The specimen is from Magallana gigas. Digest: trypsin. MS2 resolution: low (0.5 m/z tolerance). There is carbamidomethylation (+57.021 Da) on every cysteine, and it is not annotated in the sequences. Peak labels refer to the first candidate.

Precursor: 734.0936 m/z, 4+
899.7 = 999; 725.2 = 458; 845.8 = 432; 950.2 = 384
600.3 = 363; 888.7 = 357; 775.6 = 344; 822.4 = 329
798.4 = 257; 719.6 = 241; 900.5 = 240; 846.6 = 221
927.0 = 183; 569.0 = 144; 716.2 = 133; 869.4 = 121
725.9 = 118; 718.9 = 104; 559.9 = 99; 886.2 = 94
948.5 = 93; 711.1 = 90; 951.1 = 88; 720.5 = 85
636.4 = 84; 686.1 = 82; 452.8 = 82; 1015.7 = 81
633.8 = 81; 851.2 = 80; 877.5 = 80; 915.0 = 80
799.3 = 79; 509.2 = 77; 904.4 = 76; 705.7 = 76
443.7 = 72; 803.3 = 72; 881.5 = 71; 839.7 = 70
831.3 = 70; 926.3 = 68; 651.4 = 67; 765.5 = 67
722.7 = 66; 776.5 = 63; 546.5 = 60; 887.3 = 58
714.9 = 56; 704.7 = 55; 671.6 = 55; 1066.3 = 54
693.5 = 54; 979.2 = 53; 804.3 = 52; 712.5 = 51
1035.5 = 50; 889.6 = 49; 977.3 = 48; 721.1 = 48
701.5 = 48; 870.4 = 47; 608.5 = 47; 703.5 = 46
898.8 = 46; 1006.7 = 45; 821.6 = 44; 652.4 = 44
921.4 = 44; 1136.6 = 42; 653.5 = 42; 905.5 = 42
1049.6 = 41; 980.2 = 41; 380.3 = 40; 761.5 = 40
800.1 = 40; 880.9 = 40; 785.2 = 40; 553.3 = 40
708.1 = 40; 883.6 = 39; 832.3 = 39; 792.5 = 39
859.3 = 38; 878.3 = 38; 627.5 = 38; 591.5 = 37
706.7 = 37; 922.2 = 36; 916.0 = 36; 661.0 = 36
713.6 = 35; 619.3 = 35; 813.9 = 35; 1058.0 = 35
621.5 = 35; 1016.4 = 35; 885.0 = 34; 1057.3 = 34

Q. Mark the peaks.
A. 822.4: y15 2+ | 851.2: y16 2+ +G | 899.7: y17 2+ +P | 950.2: y18 2+ +T | 633.8: y18 3+ | 1015.7: y19 2+ +M | 711.1: y20 3+ +T | 803.3: b7 | 904.4: b8 +T | 452.8: b8 2+ | 1035.5: b9 +M | 1136.6: b10 +T | 569.0: b10 2+ | 600.3: y17 3+ or b5-NH3 | 905.5: b8 M+1

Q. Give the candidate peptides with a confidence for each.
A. {"HMQYGSVTMTPGNPDSITHAFAAEDKK": 0.99}

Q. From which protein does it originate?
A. Ig-like domain-containing protein (A0A8W8I7T7), residues 366 to 392; it is shared, with other genes numbering 1.

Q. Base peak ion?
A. m/z 899.7 is due to y17 2+, that is, the last 17 residues (PGNPDSITHAFAAEDKK), charge 2+.

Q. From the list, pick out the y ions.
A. y15, y16, y17, y18, y19 and y20.

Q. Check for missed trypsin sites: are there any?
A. missed=1; after K26.